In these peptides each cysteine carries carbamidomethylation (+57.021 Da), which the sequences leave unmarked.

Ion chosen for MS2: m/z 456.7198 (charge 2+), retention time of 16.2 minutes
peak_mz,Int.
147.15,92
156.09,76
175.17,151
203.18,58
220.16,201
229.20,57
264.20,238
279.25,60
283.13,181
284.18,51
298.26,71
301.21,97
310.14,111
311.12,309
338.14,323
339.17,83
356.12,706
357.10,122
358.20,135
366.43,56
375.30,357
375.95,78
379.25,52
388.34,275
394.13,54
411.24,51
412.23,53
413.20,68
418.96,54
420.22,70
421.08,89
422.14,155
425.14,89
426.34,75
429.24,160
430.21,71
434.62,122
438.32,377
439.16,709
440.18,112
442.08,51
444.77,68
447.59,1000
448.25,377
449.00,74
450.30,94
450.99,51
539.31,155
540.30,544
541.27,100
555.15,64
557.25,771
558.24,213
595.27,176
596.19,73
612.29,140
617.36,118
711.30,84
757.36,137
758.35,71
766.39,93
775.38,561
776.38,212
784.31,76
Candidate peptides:
1) HW(+31.99)QAGPGK (prob. 0.90)
Molecular formula: C40H57N13O12
Calculated mass: 911.4250 Da
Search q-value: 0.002
From protein: Aldehyde reductase YahK (yahK, P75691)
Protein positions: 169-176
Organism: Escherichia coli
Precursor neutral mass: 911.425 Da
Ion assignments: 147.15 y1 | 279.25 y6++ | 283.13 y3-H2O | 301.21 y3 | 338.14 b2-H2O | 356.12 b2 | 357.10 b2 isotope | 358.20 y4 | 388.34 y7++ | 411.24 y5-H2O | 412.23 y5-NH3 | 429.24 y5 | 447.59 parent-H2O++ | 539.31 y6-H2O | 540.30 y6-NH3 | 541.27 y6-NH3 isotope | 555.15 b4 | 557.25 y6 | 558.24 y6 isotope | 595.27 b5-NH3 | 596.19 b5-NH3 isotope | 612.29 b5 | 757.36 y7-H2O | 766.39 b7 | 775.38 y7 | 776.38 y7 isotope

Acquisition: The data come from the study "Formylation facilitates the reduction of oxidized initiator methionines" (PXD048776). The sample comes from Escherichia coli. The sample: method: C18 nanoLC, Orbitrap Fusion Lumos, positive mode, DDA CID. Protease: trypsin. Precursors were fragmented using CID. Fragments were measured at unit resolution, so match them within 0.5 m/z.